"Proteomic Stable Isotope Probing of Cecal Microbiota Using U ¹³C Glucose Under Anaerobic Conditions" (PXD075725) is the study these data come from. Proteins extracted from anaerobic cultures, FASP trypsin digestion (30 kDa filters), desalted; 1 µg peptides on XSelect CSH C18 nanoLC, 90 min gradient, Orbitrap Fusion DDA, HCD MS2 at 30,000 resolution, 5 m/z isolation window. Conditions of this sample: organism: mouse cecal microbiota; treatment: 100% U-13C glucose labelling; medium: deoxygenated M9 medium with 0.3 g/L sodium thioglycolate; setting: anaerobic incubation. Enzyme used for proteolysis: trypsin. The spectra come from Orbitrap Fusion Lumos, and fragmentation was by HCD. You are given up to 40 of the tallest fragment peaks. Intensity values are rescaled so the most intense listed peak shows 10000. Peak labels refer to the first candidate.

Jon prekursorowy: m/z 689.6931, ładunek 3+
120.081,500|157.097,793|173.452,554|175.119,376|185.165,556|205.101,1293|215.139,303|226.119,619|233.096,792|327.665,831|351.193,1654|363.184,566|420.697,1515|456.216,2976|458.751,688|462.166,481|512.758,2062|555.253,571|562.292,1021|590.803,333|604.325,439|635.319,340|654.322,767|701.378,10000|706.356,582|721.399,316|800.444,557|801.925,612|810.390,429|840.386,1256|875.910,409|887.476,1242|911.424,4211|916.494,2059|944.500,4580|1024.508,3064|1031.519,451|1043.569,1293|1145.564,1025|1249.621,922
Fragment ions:
175.119: y1 +R
604.325: y5
701.378: y6 +P
351.193: y6(2+)
800.444: y7 +V
887.476: y8 +S
944.500: y9 +G
1043.569: y10 +V
555.253: b5
654.322: b6 +V
327.665: b6(2+)
363.184: b7(2+) +A
840.386: b8 +D
420.697: b8(2+)
911.424: b9 +A
456.216: b9(2+)
1024.508: b10 +L
512.758: b10(2+)
562.292: b11(2+) +V
590.803: b12(2+) +G
1249.621: b13-H2O
157.097: internal VG
Sequence: HTTTNVADALVGSVPGLQMR
Probability: 0.99
PTMs: none; Error: -0.2 ppm; Backbone bonds with an ion: 12 of 19; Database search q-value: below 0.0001; Residues the ladder does not order: H1-N5, G16-M19